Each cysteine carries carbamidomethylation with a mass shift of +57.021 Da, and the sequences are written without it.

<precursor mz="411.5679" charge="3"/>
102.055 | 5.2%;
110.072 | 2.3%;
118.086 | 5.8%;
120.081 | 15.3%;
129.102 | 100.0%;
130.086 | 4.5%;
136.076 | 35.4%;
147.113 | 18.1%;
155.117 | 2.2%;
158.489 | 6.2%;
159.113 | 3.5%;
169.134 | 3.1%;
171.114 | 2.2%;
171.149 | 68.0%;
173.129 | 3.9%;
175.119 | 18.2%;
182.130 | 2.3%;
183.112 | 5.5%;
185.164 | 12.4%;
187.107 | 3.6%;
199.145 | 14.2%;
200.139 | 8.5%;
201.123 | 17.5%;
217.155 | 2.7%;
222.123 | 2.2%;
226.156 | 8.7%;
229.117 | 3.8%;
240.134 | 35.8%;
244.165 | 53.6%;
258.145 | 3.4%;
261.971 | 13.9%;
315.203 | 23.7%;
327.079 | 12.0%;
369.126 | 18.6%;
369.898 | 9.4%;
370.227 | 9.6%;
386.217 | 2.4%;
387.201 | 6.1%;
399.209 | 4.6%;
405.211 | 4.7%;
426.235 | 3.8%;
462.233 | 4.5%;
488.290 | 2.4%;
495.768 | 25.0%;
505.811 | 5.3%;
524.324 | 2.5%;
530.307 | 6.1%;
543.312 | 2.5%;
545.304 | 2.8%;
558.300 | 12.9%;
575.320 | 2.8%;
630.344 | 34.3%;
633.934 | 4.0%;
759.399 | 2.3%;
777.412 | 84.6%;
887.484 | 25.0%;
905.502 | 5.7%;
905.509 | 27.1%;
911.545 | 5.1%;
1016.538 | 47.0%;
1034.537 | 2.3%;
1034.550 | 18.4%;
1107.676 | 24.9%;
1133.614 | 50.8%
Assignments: 147.113 is y1 +K; 244.165 is y2 +P; 315.203 is y3 +A; 543.312 is y5 +VE; 630.344 is y6 +S; 777.412 is y7 +F; 905.509 is y8 +K; 1034.550 is y9 +E; 1133.614 is y10 +V; 199.145 is b2 +VV; 129.102 is y1-H2O; 130.086 is y1-NH3; 226.156 is y2-H2O; 426.235 is y4-H2O; 759.399 is y7-H2O; 1016.538 is y9-H2O; 171.149 is a2; 159.113 is internal SV-CO; 187.107 is internal SV; 201.123 is internal VE-CO; 229.117 is internal VE; 240.134 is internal EK-H2O; 258.145 is internal EK; 387.201 is internal EKF-H2O; 405.211 is internal EKF; 102.055 is imm(E); 120.081 is imm(F)
Candidate: VVEKFSVEAPK
Confidence in the match: firm, 99%
Molecular formula: C57H93N13O17 | Precursor error: +0.5 ppm | Explained intensity: 68% | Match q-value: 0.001 | Protein match: Large ribosomal subunit protein uL4 (rplD, P60725) | Position in protein: 120-130 | Species: Escherichia coli | Measured neutral mass: 1231.682 Da | Residues the ladder does not order: V7-E8

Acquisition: The sample comes from Escherichia coli. Sample conditions: strain: chi1488 (minicell-producing); material: minicells (cell poles); extract: anti-GFP pull-down of MS2-GFP-bound RNA, on-bead tryptic digest. Protein digestion was performed with trypsin. Mass spectrometer used: Q Exactive Plus. Peaks come from MaxQuant's processed lists, in which most multiply charged fragments are given as 1+.